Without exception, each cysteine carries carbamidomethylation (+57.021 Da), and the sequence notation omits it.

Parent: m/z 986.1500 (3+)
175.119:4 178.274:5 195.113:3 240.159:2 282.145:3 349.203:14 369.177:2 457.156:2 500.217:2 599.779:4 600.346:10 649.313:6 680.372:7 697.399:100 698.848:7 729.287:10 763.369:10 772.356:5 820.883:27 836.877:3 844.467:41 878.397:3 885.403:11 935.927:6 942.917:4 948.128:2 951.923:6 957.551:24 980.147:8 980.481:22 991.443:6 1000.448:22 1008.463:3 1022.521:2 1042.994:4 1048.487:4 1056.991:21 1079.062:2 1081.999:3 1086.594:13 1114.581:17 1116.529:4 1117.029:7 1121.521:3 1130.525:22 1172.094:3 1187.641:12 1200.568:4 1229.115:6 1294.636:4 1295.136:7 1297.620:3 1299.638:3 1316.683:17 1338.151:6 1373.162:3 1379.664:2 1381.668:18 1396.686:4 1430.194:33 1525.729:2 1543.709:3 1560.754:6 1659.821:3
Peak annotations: 175.12 (y(1) +R), 600.35 (y(5)), 697.40 (y(6) +P), 349.20 (y(6) 2+), 844.47 (y(7) +F), 957.55 (y(8) +L), 1086.59 (y(9) +E), 1187.64 (y(10) +T), 1316.68 (y(11) +E), 1560.75 (y(13) +ED), 1659.82 (y(14) +V), 1022.52 (y(17) 2+ +REV), 1079.06 (y(18) 2+ +L), 1114.58 (y(19) 2+ +A), 1172.09 (y(20) 2+ +D), 1229.12 (y(21) 2+ +N), 1294.64 (y(22) 2+ +M), 1338.15 (y(23) 2+ +S), 1381.67 (y(24) 2+ +S), 1430.19 (y(25) 2+ +P), 195.11 (b(2) +PP), 282.15 (b(3) +S), 369.18 (b(4) +S), 500.22 (b(5) +M), 729.29 (b(7) +ND), 599.78 (b(11) 2+), 1297.62 (b(12) +V), 649.31 (b(12) 2+), 1396.69 (b(13) +V), 698.85 (b(13) 2+), 1525.73 (b(14) +E), 763.37 (b(14) 2+), 820.88 (b(15) 2+ +D), 885.40 (b(16) 2+ +E), 935.93 (b(17) 2+ +T), 1000.45 (b(18) 2+ +E), 1056.99 (b(19) 2+ +L), 1130.53 (b(20) 2+ +F), 680.37 (y(6)-NH3), 1373.16 (y(24)-NH3 2+), 1379.66 (b(13)-NH3), 991.44 (b(18)-H2O 2+), 1048.49 (b(19)-NH3 2+), 1121.52 (b(20)-H2O 2+), 980.15 (p-H2O 3+), 980.48 (p-NH3 3+), 1295.14 (y(22) 2+ 13C)
Peptide: PPSSMNDALREVVEDETELFPPNLTR - very strong
Molecular formula: C127H202N34O45S | Calculated mass: 2955.4284 Da | Precursor error: -0.1 ppm | Matched intensity: 90% | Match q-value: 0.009 | Precursor neutral mass: 2955.428 Da | Specificity: one end was not made by the enzyme

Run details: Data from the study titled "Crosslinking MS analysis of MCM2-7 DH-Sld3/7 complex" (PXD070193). The analysed material came from Saccharomyces cerevisiae. enzyme=trypsin. Instrument used: Orbitrap Fusion Lumos.